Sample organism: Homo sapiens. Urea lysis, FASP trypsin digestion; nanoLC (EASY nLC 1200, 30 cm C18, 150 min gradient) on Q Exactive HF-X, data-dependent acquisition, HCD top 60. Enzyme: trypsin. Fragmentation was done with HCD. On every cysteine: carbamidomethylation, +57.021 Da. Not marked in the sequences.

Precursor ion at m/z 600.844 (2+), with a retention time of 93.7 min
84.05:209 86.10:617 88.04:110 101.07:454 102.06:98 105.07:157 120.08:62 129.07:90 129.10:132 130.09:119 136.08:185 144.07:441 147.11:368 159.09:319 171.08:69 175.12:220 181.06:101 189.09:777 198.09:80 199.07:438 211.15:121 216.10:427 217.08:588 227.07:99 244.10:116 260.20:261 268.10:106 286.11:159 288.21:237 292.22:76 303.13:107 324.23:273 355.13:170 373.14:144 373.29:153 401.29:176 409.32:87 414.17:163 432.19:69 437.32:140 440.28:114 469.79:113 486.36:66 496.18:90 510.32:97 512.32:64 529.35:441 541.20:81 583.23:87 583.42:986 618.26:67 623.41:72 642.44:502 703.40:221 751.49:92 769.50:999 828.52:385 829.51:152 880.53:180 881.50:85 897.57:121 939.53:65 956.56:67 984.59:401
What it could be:
* DTSQWPLLLK (99%)
Share of listed intensity explained: 62%
Bond coverage: 8 of 9
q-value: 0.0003
From protein: H/ACA ribonucleoprotein complex subunit DKC1 (DKC1, O60832)
Position in protein: 48-57
Species: Homo sapiens
Peptide ends: one end was not made by the enzyme
What each peak is:
imm. Q-17	84.05
imm. L/I	86.10
a1	88.04
imm. Q	101.07
y1-18	129.10
y1-17	130.09
y1	147.11
imm. W	159.09
a2	189.09
internal SQ-18	198.09
b2-18	199.07
internal PL	211.15
internal SQ	216.10
b2	217.08
y2	260.20
b3-18	286.11
y5^2+	292.22
internal PLL	324.23
y3	373.29
b4-18	414.17
b4	432.19
internal PLLL	437.32
y4	486.36
y5	583.42
b5	618.26
y6	769.50
y7-17	880.53
y7	897.57
y8	984.59